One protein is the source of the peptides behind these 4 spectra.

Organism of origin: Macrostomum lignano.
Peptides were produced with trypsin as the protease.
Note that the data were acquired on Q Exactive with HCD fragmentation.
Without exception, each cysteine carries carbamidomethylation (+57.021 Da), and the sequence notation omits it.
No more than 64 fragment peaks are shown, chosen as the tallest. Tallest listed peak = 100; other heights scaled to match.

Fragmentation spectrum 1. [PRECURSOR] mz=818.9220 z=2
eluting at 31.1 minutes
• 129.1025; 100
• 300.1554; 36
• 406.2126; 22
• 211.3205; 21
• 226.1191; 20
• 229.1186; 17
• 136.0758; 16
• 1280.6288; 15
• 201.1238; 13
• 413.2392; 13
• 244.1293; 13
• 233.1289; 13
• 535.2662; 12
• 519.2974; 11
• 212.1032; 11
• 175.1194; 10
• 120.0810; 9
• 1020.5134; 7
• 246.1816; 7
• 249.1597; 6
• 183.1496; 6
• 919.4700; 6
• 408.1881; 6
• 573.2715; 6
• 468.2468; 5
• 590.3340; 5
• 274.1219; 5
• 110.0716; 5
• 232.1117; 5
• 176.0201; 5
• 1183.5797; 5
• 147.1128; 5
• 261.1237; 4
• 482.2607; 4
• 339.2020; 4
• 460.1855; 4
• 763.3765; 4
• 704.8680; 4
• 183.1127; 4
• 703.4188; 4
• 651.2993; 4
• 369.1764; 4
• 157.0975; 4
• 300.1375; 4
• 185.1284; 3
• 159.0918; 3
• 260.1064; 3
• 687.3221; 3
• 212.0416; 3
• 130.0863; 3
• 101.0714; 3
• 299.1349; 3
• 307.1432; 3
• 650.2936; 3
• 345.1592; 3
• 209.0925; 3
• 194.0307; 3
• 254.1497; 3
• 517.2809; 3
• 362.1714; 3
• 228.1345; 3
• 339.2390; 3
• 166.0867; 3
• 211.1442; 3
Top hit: LDKPYTGVIDCTVR
Confidence: firm, 99%
Runners-up: none close
Annotated peaks: 136.0758 -> immonium Y, 175.1194 -> y1, 201.1238 -> a2, 229.1186 -> b2, 339.2020 -> b3-H2O, 362.1714 -> internal-PYT, 535.2662 -> y4, 650.2936 -> y5, 704.8680 -> y12++, 763.3765 -> y6, 919.4700 -> y8, 1020.5134 -> y9, 1183.5797 -> y10, 1280.6288 -> y11

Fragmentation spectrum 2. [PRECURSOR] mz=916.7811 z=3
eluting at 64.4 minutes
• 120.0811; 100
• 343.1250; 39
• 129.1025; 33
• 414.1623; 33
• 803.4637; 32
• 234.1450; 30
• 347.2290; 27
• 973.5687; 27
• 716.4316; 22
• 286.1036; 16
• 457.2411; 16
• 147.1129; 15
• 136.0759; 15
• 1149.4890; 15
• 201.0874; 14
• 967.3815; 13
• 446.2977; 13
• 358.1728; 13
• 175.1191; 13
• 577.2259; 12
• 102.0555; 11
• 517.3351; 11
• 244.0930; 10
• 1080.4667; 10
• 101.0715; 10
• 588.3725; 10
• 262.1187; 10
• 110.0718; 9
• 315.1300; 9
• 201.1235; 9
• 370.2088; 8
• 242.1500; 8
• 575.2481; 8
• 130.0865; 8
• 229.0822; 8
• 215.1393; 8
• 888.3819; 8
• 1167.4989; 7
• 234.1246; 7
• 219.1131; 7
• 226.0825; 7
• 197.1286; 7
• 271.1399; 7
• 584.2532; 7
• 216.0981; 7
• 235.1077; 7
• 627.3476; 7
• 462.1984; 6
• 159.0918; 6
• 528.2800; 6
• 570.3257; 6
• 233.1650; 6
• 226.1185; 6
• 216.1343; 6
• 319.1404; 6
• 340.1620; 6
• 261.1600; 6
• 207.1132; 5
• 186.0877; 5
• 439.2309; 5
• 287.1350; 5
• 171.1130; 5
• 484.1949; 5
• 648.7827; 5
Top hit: (ac)-GEGGAYM(ox)KDLSFAENFGLSGAAAVISK
Confidence: firm, 99%
Runners-up: none close
Annotated peaks: 102.0555 -> immonium E, 120.0811 -> immonium F, 129.1025 -> y1-H2O, 130.0865 -> y1-NH3, 136.0759 -> immonium Y, 147.1129 -> y1, 171.1130 -> internal-GL, 186.0877 -> internal-GGA, 201.0874 -> a2, 201.1235 -> internal-LS, 207.1132 -> internal-AY-CO, 215.1393 -> y4-NH3++, 216.0981 -> internal-SGA, 216.1343 -> y2-H2O, 219.1131 -> internal-FA, 226.0825 -> internal-EN-H2O, 229.0822 -> b2, 234.1246 -> internal-NF-CO, 234.1450 -> y2, 235.1077 -> internal-AY, 242.1500 -> internal-AAV, 244.0930 -> internal-EN, 262.1187 -> internal-NF, 271.1399 -> internal-GAAA, 286.1036 -> b3, 287.1350 -> internal-SGAA, 315.1300 -> a4, 319.1404 -> internal-NFG, 343.1250 -> b4, 347.2290 -> y3, 414.1623 -> b5, 446.2977 -> y4, 462.1984 -> internal-FAEN, 484.1949 -> b9++, 517.3351 -> y5, 575.2481 -> b11-H2O++, 577.2259 -> b6, 584.2532 -> b11++, 588.3725 -> y6, 648.7827 -> b12-H2O++, 716.4316 -> y8, 803.4637 -> y9, 888.3819 -> b16++, 967.3815 -> b9, 973.5687 -> y11, 1080.4667 -> b10, 1149.4890 -> b11-H2O, 1167.4989 -> b11

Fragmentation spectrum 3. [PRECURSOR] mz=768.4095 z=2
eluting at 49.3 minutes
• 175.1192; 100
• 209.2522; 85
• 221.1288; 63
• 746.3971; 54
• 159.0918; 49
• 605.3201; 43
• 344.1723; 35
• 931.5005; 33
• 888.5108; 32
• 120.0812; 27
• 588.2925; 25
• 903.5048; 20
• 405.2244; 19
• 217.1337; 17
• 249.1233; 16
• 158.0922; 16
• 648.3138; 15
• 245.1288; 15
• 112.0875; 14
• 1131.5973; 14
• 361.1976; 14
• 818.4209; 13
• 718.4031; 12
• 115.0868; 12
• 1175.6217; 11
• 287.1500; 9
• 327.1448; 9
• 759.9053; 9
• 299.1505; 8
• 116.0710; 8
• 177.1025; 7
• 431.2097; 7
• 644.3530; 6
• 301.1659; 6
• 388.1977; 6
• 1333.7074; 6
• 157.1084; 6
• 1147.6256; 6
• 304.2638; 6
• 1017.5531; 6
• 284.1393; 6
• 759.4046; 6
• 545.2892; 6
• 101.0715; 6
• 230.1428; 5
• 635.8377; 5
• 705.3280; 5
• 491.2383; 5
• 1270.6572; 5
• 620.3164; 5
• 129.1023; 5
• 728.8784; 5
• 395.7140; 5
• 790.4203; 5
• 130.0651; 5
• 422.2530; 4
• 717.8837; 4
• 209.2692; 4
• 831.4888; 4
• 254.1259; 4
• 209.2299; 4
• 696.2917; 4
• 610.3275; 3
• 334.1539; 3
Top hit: TFRNEGLLPFWR
Confidence: firm, 99%
Runners-up: none close
Annotated peaks: 112.0875 -> immonium R-NH3, 120.0812 -> immonium F, 157.1084 -> y1-H2O, 158.0922 -> y1-NH3, 159.0918 -> immonium W, 175.1192 -> y1, 217.1337 -> internal-PF-CO, 221.1288 -> a2, 245.1288 -> internal-PF, 249.1233 -> b2, 334.1539 -> internal-FW, 344.1723 -> y2-NH3, 361.1976 -> y2, 388.1977 -> b3-NH3, 405.2244 -> b3, 431.2097 -> internal-PFW, 491.2383 -> y3-NH3, 588.2925 -> y4-NH3, 605.3201 -> y4, 620.3164 -> a5, 635.8377 -> y10-NH3++, 644.3530 -> y10++, 648.3138 -> b5, 705.3280 -> b6, 717.8837 -> y11++, 718.4031 -> y5, 759.4046 -> precursor-H2O++, 759.9053 -> precursor-H2O++ M+1, 790.4203 -> a7, 818.4209 -> b7, 831.4888 -> y6, 888.5108 -> y7, 903.5048 -> a8, 931.5005 -> b8, 1017.5531 -> y8, 1131.5973 -> y9, 1147.6256 -> a10, 1175.6217 -> b10

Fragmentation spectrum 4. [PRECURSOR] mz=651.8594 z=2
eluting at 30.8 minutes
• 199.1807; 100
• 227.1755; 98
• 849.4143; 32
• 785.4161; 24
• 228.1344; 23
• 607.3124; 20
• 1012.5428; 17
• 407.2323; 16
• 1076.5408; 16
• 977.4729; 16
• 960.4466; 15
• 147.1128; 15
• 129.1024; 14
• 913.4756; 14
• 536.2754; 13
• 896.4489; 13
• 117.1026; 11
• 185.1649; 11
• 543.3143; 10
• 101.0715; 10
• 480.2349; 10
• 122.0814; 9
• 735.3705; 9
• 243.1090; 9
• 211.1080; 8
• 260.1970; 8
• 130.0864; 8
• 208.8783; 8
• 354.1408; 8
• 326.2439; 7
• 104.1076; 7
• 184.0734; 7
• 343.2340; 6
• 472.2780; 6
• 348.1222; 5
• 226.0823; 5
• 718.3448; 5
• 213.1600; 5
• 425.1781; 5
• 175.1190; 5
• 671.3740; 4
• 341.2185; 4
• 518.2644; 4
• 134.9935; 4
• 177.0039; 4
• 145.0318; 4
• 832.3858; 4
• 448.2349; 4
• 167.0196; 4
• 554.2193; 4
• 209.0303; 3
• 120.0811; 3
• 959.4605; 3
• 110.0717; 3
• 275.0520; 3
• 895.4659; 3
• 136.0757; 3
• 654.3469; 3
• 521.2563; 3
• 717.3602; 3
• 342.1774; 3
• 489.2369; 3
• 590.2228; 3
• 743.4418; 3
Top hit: LLVQNQAEM(ox)IK
Confidence: firm, 99%
Runners-up: none close
Annotated peaks: 101.0715 -> immonium Q, 129.1024 -> y1-H2O, 130.0864 -> y1-NH3, 147.1128 -> y1, 185.1649 -> internal-LV-CO, 199.1807 -> a2, 213.1600 -> internal-LV, 227.1755 -> b2, 228.1344 -> internal-VQ, 243.1090 -> internal-QN, 260.1970 -> y2, 326.2439 -> b3, 341.2185 -> internal-LVQ, 342.1774 -> internal-VQN, 343.2340 -> y3-CH4SO, 348.1222 -> internal-AEM(ox), 407.2323 -> y3, 472.2780 -> y4-CH4SO, 480.2349 -> y8-H2O++, 489.2369 -> y8++, 518.2644 -> y4-H2O, 536.2754 -> y4, 543.3143 -> y5-CH4SO, 607.3124 -> y5, 671.3740 -> y6-CH4SO, 717.3602 -> y6-H2O, 718.3448 -> y6-NH3, 735.3705 -> y6, 785.4161 -> y7-CH4SO, 832.3858 -> y7-NH3, 849.4143 -> y7, 913.4756 -> y8-CH4SO, 959.4605 -> y8-H2O, 960.4466 -> y8-NH3, 977.4729 -> y8, 1012.5428 -> y9-CH4SO, 1076.5408 -> y9

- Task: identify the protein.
  ADP/ATP translocase (BOX15_Mlig015634g1, A0A267FYQ0).

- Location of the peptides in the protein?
  GEGGAYMKDLSFAENFGLSGAAAVISK (2-28), LLVQNQAEMIK (39-49), LDKPYTGVIDCTVR (53-66), TFRNEGLLPFWR (67-78).

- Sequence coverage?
  In residues: 64 of 312, or 21%.